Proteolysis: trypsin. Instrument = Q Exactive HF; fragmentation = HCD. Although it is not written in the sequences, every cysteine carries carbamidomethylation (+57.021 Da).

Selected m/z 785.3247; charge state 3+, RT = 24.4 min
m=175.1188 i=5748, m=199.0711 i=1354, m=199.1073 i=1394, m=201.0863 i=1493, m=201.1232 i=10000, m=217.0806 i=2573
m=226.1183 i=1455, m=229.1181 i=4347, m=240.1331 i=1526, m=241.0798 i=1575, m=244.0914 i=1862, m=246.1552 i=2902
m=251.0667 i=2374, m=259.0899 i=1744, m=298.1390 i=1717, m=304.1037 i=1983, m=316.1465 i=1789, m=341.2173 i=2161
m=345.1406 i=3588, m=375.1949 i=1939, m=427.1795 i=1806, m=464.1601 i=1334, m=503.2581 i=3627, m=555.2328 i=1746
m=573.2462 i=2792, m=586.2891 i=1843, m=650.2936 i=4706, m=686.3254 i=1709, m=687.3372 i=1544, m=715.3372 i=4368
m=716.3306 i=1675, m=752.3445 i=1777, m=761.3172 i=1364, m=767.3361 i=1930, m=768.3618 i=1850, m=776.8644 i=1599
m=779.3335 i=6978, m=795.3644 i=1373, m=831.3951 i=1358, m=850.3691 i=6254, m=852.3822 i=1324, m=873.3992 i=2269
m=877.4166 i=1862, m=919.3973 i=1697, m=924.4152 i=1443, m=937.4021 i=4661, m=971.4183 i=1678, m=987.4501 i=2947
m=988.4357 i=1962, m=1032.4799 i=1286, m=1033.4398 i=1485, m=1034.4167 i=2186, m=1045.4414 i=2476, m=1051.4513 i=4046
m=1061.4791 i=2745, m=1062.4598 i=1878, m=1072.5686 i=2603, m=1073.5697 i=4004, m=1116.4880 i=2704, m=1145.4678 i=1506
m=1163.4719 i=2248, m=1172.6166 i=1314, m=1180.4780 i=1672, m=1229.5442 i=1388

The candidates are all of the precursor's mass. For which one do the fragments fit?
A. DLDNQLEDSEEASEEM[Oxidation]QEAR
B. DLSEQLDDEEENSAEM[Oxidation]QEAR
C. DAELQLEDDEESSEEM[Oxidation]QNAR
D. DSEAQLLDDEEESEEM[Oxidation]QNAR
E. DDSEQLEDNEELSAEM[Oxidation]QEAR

Answer: B
Counting the matched b and y ions gives 7 for A, 15 for B, 2 for C, 4 for D and 9 for E.

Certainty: very high
Fragment ions: a2 at 201.1232, y6 at 779.3335, y7 at 850.3691, y1 at 175.1188, y5 at 650.2936, y8 at 937.4021, y6-CH4SO at 715.3372, b2 at 229.1181, y9 at 1051.4513, y4 at 503.2581, internal SEQ at 345.1406, y9-CH4SO at 987.4501, y2 at 246.1552, b5 at 573.2462, y10-CH4SO at 1116.4880, internal SE at 217.0806, b9 at 1045.4414, y8-CH4SO at 873.3992, y10-NH3 at 1163.4719, y9-NH3 at 1034.4167, y3 at 375.1949, internal EN at 244.0914, y5-CH4SO at 586.2891, b4-H2O at 427.1795, b3 at 316.1465, b5-H2O at 555.2328, internal EE at 259.0899, b3-H2O at 298.1390, b6 at 686.3254, y8-H2O at 919.3973, y10 at 1180.4780, internal EE-H2O at 241.0798, internal AE at 201.0863, y9-H2O at 1033.4398, y6-H2O at 761.3172, internal SE-H2O at 199.0711